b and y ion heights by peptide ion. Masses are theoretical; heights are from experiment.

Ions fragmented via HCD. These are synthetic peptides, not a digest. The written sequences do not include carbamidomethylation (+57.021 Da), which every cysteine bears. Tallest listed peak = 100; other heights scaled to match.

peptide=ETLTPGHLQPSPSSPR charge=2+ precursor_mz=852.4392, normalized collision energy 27
231.098 3 b2
344.182 4 b3
445.229 4 b4
543.289 9 y5
553.291 3 y10++
630.321 100 y6
680.852 28 y13++
727.373 44 y7
736.362 3 b7
737.394 9 y14++
849.446 3 b8
855.432 22 y8
968.516 13 y9
977.505 17 b9
1105.575 3 y10
1162.596 3 y11
1259.649 63 y12
1360.697 4 y13

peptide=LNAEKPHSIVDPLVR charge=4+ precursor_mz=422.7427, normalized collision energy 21
175.119 4 y1
228.134 8 b2
242.666 45 y4++
274.187 66 y2
299.171 2 b3
300.179 4 y5++
387.271 23 y3
402.216 13 b11+++
428.214 2 b4
434.566 1 b12+++
439.230 6 b8++
484.324 34 y4
487.612 5 y13+++
495.772 14 b9++
525.626 3 y14+++
545.306 11 b10++
599.351 4 y5
602.820 100 b11++
651.346 25 b12++
698.420 1 y6
707.888 1 b13++

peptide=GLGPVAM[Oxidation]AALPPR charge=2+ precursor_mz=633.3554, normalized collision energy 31
171.113 6 b2
175.119 7 y1
228.134 4 b3
272.172 5 y2
325.187 5 b4
369.224 100 y3
421.731 2 y8++
424.255 5 b5
482.309 16 y4
495.293 4 b6
519.792 34 y10++
548.303 14 y11++
553.346 17 y5
624.383 24 y6
642.328 2 b7
713.365 2 b8
771.418 24 y7
784.402 4 b9
842.455 38 y8
897.486 6 b10
941.524 7 y9
1038.576 6 y10
1095.598 7 y11

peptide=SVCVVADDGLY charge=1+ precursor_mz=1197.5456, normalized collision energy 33
187.108 13 b2
347.138 100 b3
446.207 73 b4
545.275 16 b5
616.312 6 b6
653.278 3 y6
903.388 7 b9

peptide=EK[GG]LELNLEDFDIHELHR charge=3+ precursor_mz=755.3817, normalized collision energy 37
175.119 71 y1
312.178 33 y2
346.185 35 y5++
372.188 22 b2
402.727 7 y6++
425.262 55 y3
460.241 7 y7++
485.272 18 b3
533.775 12 y8++
554.305 69 y4
591.289 11 y9++
614.314 4 b4
655.810 6 y10++
691.363 100 y5
712.352 11 y11++
727.398 4 b5
769.373 5 y12++
804.448 59 y6
825.915 4 y13++
841.441 5 b6
919.474 41 y7
1066.543 37 y8
1181.570 42 y9
1310.612 34 y10
1423.696 10 y11
1537.739 5 y12

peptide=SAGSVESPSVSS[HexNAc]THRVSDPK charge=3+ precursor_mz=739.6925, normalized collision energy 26
159.076 23 b2
216.098 7 b3
244.166 100 y2
303.130 22 b4
402.198 9 b5
800.402 37 y13++
843.918 48 y14++
886.427 29 b16++
908.440 94 y15++
957.974 28 y16++
987.456 53 b18++
988.458 24 b11
1001.490 8 y17++
1030.000 41 y18++

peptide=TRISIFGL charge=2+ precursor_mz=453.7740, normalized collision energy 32
132.102 66 y1
189.123 87 y2
258.156 11 b2
336.192 11 y3
458.272 35 b4
536.308 4 y5
571.356 100 b5
718.425 74 b6
775.446 77 b7

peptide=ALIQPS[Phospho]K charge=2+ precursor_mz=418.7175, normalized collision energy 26
147.113 36 y1
185.128 100 b2
298.213 18 b3
411.164 50 y3
426.271 5 b4
539.223 10 y4
652.307 62 y5
765.391 6 y6

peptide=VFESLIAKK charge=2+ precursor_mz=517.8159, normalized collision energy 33
147.113 13 y1
247.144 34 b2
275.208 16 y2
346.245 26 y3
376.187 5 b3
394.747 3 y7++
459.329 15 y4
463.219 2 b4
468.282 26 y8++
572.413 9 y5
576.303 1 b5
659.445 49 y6
788.488 100 y7
935.556 47 y8

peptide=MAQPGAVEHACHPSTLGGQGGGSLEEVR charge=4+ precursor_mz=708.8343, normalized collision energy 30
175.119 14 y1
203.085 30 b2
274.187 30 y2
323.182 6 y5++
331.143 45 b3
403.230 23 y3
532.273 79 y4
645.357 39 y5
732.389 27 y6
772.389 24 y16++
789.410 39 y7
834.731 55 y25+++
844.388 12 b16++
846.432 41 y8
901.409 12 b18++
903.453 100 y9
1031.512 7 y10
1088.533 12 y11
1089.503 12 y21++
1145.555 22 y12